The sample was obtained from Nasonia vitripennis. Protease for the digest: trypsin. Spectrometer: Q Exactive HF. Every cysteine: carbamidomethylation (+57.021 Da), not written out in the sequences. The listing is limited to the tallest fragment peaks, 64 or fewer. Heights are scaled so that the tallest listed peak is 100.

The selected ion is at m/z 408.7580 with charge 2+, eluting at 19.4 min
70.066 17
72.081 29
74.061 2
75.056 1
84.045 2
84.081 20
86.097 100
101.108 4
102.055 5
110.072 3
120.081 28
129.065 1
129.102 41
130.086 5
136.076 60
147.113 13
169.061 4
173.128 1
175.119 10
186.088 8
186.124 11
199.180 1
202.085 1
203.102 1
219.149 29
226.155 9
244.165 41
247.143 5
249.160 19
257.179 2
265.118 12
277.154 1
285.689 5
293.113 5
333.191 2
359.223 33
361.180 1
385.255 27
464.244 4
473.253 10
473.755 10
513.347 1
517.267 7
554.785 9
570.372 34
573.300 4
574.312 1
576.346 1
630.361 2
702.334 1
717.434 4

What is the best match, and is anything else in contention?
VFGKPIR
Confidence in the match: high, 98%
Alternatives: -

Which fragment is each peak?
{"86.097": "imm(L/I)", "570.372": "y5", "359.223": "y6++", "219.149": "a2", "72.081": "imm(V)", "120.081": "imm(F)", "385.255": "y3", "84.081": "imm(K-NH3)", "70.066": "imm(P)", "186.124": "internal GK", "175.119": "y1", "226.155": "internal KP", "247.143": "b2", "285.689": "y5++", "717.434": "y6", "101.108": "imm(K)", "333.191": "internal FGK", "257.179": "y4++", "513.347": "y4"}